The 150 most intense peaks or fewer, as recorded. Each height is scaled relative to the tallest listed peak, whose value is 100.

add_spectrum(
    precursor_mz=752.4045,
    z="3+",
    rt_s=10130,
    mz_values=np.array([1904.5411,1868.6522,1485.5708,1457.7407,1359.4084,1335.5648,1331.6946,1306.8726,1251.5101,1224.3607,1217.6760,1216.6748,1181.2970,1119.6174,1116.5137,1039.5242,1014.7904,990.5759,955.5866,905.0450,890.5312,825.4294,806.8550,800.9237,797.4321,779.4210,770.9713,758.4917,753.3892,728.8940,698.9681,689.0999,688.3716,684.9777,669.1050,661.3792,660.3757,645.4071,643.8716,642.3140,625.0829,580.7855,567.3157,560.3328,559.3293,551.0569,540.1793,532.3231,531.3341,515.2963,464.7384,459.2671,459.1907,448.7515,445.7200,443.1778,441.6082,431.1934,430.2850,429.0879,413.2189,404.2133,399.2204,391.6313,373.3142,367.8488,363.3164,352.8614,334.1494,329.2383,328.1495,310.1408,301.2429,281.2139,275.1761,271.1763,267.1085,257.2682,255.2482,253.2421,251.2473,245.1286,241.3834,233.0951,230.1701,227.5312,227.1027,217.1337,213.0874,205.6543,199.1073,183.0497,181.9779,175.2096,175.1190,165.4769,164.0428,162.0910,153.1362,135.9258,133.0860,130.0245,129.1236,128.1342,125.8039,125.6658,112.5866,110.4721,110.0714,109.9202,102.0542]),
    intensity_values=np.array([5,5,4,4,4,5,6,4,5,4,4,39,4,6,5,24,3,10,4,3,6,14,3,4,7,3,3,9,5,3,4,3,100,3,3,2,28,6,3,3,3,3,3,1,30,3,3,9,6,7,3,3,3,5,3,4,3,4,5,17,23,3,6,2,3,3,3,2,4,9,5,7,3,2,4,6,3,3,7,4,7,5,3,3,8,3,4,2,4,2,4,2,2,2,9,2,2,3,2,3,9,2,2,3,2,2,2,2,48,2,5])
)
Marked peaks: 175.1190: y1 +R | 532.3231: y4 +PFL | 645.4071: y5 +L | 758.4917: y6 +L | 990.5759: y8 +TM | 1119.6174: y9 +E | 1216.6748: y10 +P | 1331.6946: y11 +D | 329.2383: b1 +(+229.16)-V | 430.2850: b2 +T | 559.3293: b3 +E | 688.3716: b4 +E | 825.4294: b5 +H | 413.2189: b5²⁺ | 1039.5242: b7 +VD | 271.1763: y2-NH3 | 515.2963: y4-NH3 | 404.2133: b5-H2O²⁺ | 301.2429: a1 | 531.3341: a3 | 660.3757: a4 | 797.4321: a5 | 199.1073: internal-PE-CO | 213.0874: internal-DP | 217.1337: internal-PF-CO | 227.1027: internal-PE | 233.0951: internal-TM | 245.1286: internal-PF | 267.1085: internal-EH | 310.1408: internal-PET-H2O | 328.1495: internal-PET | 443.1778: internal-DPET | 459.1907: internal-PETM | 102.0542: E immonium | 110.0714: H immonium | 230.1701: whole tag | 128.1342: reporter ion | 560.3328: b3 isotope | 661.3792: a4 isotope | 1217.6760: y10 isotope
Assignment: (+229.16)-VTEEHVDPETMLLPFLR - 99%
Monoisotopic mass: 2254.1870 Da; Precursor mass error: +2.0 ppm; Bonds covered: 13 of 16; From protein: Aldehyde oxidase 6 (A0A3Q2DJQ9); Location: 19-35

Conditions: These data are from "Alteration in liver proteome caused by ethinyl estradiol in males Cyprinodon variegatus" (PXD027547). Species of origin: Cyprinodon variegatus. Sample details: run type: fraction series; material: liver; sex: male; TMT mix: 5 ethinyl estradiol 100 ng/L pools and 5 solvent control (DMSO) pools; time: 7 days exposure. Peptides were produced with trypsin as the protease. Acquisition was done on LTQ Orbitrap Elite.